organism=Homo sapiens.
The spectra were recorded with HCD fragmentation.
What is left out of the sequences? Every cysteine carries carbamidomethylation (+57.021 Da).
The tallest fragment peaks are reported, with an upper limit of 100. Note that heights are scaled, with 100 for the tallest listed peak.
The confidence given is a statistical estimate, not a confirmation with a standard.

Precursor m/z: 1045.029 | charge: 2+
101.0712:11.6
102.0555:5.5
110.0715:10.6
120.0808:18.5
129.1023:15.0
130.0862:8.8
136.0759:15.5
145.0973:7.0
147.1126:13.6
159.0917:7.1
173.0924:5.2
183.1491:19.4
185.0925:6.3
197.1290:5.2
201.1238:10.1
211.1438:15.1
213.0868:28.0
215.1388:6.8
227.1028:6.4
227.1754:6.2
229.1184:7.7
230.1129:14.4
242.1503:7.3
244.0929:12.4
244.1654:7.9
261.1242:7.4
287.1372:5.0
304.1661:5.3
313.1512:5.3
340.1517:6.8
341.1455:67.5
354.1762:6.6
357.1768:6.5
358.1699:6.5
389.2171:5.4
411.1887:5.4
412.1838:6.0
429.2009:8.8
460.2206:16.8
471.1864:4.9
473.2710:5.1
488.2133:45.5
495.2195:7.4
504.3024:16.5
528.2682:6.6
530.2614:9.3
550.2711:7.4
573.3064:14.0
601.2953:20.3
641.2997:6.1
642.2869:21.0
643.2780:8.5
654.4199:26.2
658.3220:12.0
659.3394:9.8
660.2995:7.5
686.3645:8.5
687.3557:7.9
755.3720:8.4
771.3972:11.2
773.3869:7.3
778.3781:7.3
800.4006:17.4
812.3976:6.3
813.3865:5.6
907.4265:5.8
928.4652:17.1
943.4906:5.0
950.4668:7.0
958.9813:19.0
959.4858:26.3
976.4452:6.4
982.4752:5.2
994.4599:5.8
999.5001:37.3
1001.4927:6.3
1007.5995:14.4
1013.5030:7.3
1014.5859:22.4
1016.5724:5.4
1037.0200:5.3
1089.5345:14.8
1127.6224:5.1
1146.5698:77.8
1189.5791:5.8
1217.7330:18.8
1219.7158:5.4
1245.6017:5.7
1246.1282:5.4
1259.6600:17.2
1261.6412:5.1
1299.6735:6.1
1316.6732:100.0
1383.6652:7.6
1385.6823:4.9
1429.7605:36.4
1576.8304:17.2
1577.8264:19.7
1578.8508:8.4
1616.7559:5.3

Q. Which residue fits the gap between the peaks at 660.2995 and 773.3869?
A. Difference 113.0874, in line with leucine or isoleucine (L/I) (residue mass 113.0841).

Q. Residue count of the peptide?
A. 18 residues in total.

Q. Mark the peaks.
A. 304.17 y2+; 530.26 y4+; 686.36 y5+; 800.40 y6+; 928.47 y7+; 999.50 y8+; 1146.57 y9+; 1259.66 y10+; 1316.67 y11+; 1429.76 y12+; 1576.83 y13+; 958.98 y16++; 173.09 b2+; 660.30 b6+; 773.39 b7+; 943.49 b9+; 982.48 y8-NH3+; 950.47 y16-NH3++; 495.22 b5-H2O+; 642.29 b6-H2O+; 643.28 b6-NH3+; 755.37 b7-H2O+; 812.40 b8-H2O+; 813.39 b8-NH3+; 1385.68 b13-H2O+; 771.40 b14-H2O++; 145.10 a2+; 242.15 a3+; 341.15 int(PDQ); 389.22 int(QFI); 412.18 int(APDQ); 488.21 int(PDQF); 601.30 int(PDQFI); 658.32 int(PDQFIG); 101.07 immonium Q; 102.06 immonium E; 120.08 immonium F; 159.09 immonium W; 959.49 y16++ iso1; 1577.83 y13+ iso1

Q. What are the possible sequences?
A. TAPDQFIGIFAQNRPEWV
How sure: high, 99%